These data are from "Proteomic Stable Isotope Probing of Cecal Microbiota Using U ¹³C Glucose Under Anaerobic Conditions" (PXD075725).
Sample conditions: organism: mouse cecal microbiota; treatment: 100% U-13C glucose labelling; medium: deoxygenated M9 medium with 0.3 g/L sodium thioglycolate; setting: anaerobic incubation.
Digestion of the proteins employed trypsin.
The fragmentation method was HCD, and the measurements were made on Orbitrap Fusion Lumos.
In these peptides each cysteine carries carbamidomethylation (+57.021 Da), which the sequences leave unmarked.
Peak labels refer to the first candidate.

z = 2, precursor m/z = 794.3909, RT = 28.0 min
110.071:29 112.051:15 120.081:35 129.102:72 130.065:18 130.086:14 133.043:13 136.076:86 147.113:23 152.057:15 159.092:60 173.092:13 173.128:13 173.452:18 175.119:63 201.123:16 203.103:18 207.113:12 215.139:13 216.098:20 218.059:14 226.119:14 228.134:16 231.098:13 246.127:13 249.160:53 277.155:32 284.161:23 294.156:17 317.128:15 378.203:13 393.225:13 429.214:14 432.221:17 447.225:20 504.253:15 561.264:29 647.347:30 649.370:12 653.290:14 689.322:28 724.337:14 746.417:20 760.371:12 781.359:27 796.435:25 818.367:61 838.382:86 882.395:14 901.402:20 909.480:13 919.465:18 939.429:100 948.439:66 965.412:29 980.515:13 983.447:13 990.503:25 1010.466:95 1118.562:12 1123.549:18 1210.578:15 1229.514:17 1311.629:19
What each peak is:
175.12 y1 +R
504.25 y5
724.34 y7 +GY
781.36 y8 +G
838.38 y9 +G
939.43 y10 +T
1010.47 y11 +A
1123.55 y12 +L
1210.58 y13 +S
1311.63 y14 +T
277.16 b2 +LY
378.20 b3 +T
447.23 b4-H2O
249.16 a2
216.10 TGG internal
136.08 Y immonium
Best hit: LYTSLATGGGYSGQGR
Estimated confidence: 99%
Lower-ranked matches: nothing close
Modifications: none | Formula: C68H106N20O24 | Calculated mass: 1586.7689 Da | Error: -1.0 ppm | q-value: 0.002 | Specificity: one end was not made by the enzyme | Order not shown by the fragments: L1-Y2, G10-Y11, S12-G15